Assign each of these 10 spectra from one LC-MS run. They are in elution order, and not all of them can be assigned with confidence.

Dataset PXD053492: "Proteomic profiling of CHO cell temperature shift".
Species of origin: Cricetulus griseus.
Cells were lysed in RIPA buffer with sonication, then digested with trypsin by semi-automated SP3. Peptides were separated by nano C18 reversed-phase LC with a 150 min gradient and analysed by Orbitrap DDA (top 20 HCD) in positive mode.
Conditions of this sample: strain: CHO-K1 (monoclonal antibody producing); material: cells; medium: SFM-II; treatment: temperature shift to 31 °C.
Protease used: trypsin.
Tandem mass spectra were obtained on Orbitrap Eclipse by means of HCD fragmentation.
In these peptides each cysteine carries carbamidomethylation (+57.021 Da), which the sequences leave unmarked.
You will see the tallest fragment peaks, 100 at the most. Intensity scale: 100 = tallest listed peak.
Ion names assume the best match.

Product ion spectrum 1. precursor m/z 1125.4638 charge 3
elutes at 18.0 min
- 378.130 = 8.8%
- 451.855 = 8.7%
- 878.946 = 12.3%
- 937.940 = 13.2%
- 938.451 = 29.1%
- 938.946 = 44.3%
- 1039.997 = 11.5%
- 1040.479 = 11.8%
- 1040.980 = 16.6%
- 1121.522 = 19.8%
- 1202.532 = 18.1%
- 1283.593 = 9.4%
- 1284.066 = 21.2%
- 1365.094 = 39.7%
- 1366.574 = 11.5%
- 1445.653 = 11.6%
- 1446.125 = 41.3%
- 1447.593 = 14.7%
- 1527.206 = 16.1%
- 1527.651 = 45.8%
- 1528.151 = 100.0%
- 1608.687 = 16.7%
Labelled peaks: none made
Call: no confident match
Measured neutral mass: 3373.370 Da

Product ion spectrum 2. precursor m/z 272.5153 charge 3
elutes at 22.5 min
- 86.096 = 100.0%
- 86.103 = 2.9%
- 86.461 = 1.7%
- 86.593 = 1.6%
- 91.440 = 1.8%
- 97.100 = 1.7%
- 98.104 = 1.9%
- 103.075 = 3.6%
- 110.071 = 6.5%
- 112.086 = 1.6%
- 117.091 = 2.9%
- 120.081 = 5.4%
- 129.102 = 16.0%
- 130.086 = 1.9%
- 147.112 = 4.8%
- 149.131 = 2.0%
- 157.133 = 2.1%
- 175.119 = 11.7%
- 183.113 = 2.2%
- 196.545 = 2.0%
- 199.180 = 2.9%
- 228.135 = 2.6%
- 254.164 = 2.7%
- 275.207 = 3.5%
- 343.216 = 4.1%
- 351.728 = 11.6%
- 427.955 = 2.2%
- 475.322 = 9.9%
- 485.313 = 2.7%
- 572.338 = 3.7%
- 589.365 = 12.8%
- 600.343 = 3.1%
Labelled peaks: [(147.112, "y1 +K"), (275.207, "y2 +K"), (475.322, "y4 +SL"), (589.365, "y5 +N"), (351.728, "y6^2+ +L"), (129.102, "y1-18"), (130.086, "y1-17"), (572.338, "y5-17"), (343.216, "y6-17^2+"), (199.180, "a2"), (228.135, "internal LN"), (86.096, "Imm-L/I")]
Call: ILNSLKK
Chance of being right: 90%
Close rivals: none close
Mods: none
Backbone bonds with an ion: 5 of 6
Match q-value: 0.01
Measured neutral mass: 814.524 Da

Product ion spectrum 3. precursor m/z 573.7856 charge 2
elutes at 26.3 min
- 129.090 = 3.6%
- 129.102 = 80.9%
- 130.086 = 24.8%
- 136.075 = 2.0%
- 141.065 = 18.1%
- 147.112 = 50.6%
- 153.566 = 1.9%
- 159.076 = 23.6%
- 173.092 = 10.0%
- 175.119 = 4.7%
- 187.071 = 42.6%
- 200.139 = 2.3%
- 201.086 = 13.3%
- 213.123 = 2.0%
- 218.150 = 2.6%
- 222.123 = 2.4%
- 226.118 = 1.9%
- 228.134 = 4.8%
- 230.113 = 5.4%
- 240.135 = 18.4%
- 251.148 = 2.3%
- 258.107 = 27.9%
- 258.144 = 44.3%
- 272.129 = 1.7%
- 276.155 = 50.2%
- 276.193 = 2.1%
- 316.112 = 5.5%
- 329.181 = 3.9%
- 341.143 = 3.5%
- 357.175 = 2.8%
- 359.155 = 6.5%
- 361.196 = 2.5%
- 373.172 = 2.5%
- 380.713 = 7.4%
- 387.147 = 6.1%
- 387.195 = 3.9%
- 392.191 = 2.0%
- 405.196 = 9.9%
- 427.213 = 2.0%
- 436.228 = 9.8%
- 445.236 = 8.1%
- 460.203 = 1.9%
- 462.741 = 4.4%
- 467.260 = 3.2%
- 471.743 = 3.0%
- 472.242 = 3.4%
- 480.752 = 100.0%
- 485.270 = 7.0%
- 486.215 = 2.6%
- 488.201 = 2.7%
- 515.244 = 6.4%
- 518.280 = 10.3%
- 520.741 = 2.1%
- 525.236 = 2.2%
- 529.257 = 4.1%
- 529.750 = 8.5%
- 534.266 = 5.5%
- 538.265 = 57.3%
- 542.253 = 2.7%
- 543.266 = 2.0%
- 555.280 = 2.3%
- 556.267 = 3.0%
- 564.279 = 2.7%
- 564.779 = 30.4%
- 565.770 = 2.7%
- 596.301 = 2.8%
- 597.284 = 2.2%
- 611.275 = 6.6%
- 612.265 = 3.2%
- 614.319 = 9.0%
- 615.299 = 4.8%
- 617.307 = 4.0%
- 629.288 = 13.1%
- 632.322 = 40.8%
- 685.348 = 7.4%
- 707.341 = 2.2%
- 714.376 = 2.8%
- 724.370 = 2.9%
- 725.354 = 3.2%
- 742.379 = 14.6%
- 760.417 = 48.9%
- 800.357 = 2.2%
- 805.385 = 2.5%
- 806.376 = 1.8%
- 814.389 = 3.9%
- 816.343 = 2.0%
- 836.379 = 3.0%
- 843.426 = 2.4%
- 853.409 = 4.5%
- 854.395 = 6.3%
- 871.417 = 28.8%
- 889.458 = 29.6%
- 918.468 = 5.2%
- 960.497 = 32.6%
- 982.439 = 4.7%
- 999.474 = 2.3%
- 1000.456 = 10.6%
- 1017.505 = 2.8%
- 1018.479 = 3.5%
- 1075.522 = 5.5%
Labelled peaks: [(147.112, "y1 +K"), (218.150, "y2 +A"), (760.417, "y7"), (380.713, "y7^2+"), (889.458, "y8 +E"), (445.236, "y8^2+"), (1075.522, "y10 +EG"), (538.265, "y10^2+"), (201.086, "b2 +AE"), (258.107, "b3 +G"), (387.147, "b4 +E"), (1000.456, "b10"), (129.102, "y1-18"), (130.086, "y1-17"), (200.139, "y2-18"), (436.228, "y8-18^2+"), (529.257, "y10-18^2+"), (529.750, "y10-17^2+"), (982.439, "b10-18"), (173.092, "a2"), (230.113, "a3"), (359.155, "a4"), (564.779, "precursor-18^2+"), (316.112, "internal EGE")]
Call: AEGEIEGDKAK
Chance of being right: 65%
Close rivals: none close
Measured neutral mass: 1145.557 Da

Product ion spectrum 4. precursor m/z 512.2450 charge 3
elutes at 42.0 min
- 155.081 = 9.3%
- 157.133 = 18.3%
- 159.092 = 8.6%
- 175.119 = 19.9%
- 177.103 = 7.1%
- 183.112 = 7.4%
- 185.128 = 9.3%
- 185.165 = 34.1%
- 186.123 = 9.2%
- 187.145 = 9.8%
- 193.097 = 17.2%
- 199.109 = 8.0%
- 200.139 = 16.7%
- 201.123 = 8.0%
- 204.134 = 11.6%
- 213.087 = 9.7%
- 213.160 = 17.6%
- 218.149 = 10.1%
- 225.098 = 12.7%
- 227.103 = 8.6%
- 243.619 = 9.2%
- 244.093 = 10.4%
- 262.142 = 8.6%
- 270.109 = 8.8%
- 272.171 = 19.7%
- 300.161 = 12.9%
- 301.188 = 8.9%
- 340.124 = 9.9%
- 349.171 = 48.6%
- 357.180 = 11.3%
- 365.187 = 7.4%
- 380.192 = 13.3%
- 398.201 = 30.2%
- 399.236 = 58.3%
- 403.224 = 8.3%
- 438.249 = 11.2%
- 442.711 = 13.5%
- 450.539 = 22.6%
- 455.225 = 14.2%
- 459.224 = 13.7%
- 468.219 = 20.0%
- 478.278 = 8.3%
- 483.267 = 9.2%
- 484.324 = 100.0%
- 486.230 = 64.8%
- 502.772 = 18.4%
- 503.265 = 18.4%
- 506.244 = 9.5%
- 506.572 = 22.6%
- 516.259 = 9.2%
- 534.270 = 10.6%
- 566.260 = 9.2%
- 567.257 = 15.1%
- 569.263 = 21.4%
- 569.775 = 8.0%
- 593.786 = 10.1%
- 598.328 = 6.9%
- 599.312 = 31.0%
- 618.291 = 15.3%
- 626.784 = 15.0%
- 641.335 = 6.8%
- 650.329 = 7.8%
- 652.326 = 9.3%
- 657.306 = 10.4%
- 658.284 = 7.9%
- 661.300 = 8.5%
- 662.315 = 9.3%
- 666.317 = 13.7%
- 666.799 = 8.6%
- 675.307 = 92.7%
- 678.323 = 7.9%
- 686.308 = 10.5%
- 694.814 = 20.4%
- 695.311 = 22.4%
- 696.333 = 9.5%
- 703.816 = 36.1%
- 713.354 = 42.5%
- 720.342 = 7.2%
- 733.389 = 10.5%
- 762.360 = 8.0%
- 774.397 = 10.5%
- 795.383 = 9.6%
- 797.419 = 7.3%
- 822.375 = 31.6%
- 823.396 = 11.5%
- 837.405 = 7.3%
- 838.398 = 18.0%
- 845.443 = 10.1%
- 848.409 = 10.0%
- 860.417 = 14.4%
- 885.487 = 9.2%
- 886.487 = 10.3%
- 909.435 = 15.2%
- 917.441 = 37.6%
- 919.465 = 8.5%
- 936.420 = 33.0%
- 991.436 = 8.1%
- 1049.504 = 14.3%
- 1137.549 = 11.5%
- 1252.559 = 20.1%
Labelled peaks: none made
Call: none found
Measured neutral mass: 1533.713 Da
A peptide near this m/z would explain some peaks: KGPNGYGFNLHSDK/3 at m/z 511.92, with b2 186.123, y2 262.142, y3 349.171, y4 486.230, y5 599.312, y6 713.354, y8 917.441

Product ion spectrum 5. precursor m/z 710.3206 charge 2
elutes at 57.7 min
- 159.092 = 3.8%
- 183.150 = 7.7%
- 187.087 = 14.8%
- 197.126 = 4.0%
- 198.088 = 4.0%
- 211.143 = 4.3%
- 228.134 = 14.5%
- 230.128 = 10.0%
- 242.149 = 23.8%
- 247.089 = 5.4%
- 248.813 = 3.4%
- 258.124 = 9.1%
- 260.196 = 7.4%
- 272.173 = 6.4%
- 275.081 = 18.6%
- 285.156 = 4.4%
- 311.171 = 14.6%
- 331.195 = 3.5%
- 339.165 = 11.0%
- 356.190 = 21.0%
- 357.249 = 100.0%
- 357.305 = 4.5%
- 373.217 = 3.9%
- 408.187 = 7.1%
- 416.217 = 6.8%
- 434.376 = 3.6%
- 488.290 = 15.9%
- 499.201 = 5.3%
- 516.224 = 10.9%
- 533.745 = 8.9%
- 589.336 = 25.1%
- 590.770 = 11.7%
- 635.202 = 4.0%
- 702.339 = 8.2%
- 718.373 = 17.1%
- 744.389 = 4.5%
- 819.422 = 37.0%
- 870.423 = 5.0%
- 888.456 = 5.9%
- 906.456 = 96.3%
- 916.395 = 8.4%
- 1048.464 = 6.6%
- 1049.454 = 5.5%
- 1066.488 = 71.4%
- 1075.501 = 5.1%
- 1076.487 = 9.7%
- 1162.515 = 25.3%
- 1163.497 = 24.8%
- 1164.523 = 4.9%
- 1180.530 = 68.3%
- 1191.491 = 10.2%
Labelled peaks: [(416.217, "y4"), (744.389, "y7 +SQL"), (1075.501, "y10 +DDT"), (1162.515, "y11 +S"), (258.124, "b2 +AW"), (230.128, "a2"), (159.092, "Imm-W")]
Call: AWSDDTSQLGPDK
Chance of being right: 55%
Close rivals: none close
Measured neutral mass: 1418.627 Da

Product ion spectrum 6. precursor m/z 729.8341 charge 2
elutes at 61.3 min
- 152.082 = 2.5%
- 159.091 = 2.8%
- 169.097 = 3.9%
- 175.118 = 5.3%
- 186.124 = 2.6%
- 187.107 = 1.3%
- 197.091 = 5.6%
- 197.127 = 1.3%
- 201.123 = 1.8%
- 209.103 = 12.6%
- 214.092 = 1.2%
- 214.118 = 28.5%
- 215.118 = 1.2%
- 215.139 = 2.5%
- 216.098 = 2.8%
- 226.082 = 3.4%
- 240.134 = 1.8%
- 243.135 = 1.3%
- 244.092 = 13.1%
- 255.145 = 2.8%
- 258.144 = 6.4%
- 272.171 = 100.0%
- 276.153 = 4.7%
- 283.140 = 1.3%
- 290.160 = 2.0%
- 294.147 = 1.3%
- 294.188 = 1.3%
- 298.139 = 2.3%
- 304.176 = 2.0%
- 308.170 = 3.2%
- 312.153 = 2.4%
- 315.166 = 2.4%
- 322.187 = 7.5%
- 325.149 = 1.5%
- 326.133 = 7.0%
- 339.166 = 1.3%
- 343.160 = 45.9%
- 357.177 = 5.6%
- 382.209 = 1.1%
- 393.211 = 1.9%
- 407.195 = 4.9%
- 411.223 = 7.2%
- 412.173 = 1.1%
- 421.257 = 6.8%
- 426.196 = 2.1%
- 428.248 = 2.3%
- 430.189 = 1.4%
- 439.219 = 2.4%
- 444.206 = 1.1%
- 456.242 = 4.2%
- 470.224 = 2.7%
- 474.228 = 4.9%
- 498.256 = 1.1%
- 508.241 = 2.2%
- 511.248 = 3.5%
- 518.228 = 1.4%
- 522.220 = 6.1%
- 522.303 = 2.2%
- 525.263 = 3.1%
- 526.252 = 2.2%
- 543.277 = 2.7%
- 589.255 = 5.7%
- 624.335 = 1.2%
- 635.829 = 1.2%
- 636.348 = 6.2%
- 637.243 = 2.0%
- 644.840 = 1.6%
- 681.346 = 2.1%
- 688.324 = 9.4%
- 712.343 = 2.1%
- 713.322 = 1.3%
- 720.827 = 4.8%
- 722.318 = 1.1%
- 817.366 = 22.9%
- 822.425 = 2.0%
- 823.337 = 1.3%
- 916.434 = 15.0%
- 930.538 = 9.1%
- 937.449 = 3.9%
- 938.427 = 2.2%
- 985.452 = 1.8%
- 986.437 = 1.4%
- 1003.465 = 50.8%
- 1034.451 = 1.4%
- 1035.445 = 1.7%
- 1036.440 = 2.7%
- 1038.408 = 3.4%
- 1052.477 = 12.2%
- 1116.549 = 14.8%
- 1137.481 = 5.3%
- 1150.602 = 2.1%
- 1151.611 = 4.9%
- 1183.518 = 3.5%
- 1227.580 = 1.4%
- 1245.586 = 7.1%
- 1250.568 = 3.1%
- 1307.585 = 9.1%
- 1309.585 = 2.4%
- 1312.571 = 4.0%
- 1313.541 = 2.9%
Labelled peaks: [(407.195, "y3 +EMK"), (201.123, "b2 +LS"), (315.166, "b3 +N"), (430.189, "b4 +D"), (543.277, "b5 +L"), (1052.477, "b10"), (298.139, "b3-17"), (525.263, "b5-18"), (526.252, "b5-17"), (713.322, "b7-18"), (1034.451, "b10-18"), (1035.445, "b10-17"), (720.827, "precursor-18^2+")]
Call: LSNDLMGSYAEMK
Chance of being right: 20%
Close rivals: LSNDLMGSYAMEK, probability 5%
The peaks leave doubt about the order of one residue pair.
Measured neutral mass: 1457.654 Da
Probable co-eluting peptide: VNEISVEVDSDPR/2 at m/z 729.85, with y1 175.118, b2 214.118, y2 272.171, b3 343.160, b4 456.242, y4 474.228, y5 589.255, y6 688.324, y7 817.366, y8 916.434, y9 1003.465, y10 1116.549, y11 1245.586

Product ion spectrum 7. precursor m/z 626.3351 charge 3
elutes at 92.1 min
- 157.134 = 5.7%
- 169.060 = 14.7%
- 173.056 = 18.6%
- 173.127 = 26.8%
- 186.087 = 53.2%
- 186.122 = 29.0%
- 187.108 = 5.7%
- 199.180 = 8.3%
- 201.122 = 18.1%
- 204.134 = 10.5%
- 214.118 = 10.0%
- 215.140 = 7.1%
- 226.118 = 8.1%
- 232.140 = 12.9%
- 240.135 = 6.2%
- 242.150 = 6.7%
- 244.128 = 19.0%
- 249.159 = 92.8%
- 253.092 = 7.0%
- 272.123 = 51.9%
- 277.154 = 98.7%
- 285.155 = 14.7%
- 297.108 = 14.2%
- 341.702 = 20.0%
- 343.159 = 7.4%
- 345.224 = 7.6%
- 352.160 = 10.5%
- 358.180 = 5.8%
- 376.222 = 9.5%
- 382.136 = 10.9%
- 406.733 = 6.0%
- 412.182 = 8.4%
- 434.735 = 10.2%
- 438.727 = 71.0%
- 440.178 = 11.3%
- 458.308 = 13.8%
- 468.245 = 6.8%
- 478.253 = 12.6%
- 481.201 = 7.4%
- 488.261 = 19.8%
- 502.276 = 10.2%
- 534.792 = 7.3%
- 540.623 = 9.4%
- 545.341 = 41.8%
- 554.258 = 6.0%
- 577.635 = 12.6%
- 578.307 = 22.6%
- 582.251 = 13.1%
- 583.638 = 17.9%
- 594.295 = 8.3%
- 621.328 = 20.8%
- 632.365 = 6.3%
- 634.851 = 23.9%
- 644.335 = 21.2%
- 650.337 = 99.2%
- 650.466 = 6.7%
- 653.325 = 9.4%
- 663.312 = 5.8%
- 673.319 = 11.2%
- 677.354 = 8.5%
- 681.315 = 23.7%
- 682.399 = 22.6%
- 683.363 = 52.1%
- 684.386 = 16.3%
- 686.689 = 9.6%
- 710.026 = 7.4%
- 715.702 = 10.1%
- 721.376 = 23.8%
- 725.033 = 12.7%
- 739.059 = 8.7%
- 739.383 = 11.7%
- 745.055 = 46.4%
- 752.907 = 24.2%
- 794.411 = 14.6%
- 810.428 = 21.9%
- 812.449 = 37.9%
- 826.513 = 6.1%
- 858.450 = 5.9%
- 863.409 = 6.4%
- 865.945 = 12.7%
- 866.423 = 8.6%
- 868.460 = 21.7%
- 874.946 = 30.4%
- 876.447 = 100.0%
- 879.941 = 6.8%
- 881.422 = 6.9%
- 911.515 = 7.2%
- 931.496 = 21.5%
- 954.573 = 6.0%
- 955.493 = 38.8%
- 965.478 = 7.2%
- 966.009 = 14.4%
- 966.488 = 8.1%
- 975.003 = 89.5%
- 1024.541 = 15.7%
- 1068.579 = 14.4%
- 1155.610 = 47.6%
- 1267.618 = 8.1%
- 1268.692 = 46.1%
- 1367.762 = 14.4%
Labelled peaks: none made
Call: none found
Measured neutral mass: 1875.983 Da
A peptide near this m/z would explain some peaks: DGVANVSIEDHVISLSGEHSIIGR/4 at m/z 626.82, with b2 173.056, y2 232.140, b3 272.123, b4 343.159, y3 345.224, y4 458.308, y5 545.341, y6 682.399, y8 868.460, y9 955.493, y10 1068.579, y11 1155.610, y12 1268.692, y13 1367.762

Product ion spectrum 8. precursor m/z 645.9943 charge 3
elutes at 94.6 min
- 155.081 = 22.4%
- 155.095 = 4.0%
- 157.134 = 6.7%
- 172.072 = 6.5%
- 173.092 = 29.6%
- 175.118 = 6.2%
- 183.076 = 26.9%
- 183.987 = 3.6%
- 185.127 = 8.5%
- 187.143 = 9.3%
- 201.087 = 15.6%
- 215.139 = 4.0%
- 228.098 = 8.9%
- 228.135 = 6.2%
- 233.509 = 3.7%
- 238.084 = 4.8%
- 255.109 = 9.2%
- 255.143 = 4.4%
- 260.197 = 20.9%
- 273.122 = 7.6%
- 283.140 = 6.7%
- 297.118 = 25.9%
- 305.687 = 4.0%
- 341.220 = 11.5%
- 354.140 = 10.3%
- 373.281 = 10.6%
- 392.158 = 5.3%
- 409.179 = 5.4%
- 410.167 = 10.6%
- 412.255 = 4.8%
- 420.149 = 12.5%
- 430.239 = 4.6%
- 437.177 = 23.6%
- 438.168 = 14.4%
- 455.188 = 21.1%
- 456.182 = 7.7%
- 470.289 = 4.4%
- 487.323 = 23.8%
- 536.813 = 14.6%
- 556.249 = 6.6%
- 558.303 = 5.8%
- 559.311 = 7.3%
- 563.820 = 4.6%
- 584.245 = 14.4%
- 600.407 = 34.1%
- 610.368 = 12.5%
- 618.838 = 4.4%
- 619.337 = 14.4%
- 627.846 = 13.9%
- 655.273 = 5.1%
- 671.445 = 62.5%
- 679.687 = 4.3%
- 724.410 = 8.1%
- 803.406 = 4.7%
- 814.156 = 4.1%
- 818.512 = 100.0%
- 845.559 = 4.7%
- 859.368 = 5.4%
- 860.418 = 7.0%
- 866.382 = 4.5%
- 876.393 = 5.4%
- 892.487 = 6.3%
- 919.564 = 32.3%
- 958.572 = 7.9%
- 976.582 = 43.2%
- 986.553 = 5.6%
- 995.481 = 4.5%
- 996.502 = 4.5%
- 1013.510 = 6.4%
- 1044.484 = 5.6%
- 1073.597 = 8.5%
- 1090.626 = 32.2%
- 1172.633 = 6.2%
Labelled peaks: [(175.118, "y1 +R"), (610.368, "y5"), (305.687, "y5^2+"), (724.410, "y6 +N"), (892.487, "y8 +PA"), (876.393, "b7"), (1044.484, "b9 +PA")]
Call: DLEHFSFPAPANPPLQR
Chance of being right: 65%
Close rivals: none close
Measured neutral mass: 1934.961 Da
Probable co-eluting peptide: EANGTFALNLLK/2 at m/z 645.85, with b2 201.087, y2 260.197, y3 373.281, y4 487.323, y5 600.407, y6 671.445, y7 818.512, y8 919.564, y9 976.582, y10 1090.626

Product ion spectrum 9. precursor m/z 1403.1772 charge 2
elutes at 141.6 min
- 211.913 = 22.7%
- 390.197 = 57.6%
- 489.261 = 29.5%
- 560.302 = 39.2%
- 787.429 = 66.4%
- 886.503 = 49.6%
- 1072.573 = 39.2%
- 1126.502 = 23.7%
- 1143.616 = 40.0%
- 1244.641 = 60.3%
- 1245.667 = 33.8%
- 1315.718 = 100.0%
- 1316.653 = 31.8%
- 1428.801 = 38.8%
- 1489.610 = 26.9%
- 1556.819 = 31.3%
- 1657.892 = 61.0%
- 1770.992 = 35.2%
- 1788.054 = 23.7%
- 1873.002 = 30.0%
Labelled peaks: none made
Call: not identified
Measured neutral mass: 2804.340 Da

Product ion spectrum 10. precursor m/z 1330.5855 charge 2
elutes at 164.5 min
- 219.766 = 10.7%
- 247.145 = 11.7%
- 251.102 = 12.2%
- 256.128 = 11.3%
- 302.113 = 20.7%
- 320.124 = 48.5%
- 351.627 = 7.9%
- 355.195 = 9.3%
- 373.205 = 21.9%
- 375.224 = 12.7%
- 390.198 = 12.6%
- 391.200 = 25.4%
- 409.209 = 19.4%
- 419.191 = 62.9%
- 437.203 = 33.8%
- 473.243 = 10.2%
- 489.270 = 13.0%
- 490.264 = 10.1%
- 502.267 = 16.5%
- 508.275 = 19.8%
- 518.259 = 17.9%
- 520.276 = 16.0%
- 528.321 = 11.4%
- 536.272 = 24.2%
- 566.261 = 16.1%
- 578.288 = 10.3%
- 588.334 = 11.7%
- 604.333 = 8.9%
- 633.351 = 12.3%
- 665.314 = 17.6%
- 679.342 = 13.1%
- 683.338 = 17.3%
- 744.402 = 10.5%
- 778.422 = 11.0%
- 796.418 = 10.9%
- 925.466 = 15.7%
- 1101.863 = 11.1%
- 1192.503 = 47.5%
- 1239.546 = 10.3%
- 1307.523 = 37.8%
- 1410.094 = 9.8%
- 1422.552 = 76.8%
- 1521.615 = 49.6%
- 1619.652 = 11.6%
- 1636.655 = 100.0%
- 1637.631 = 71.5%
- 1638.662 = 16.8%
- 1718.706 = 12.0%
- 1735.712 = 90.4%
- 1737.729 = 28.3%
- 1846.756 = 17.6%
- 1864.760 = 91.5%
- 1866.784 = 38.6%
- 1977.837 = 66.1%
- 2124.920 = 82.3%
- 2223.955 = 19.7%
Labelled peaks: none made
Call: unknown
Measured neutral mass: 2659.156 Da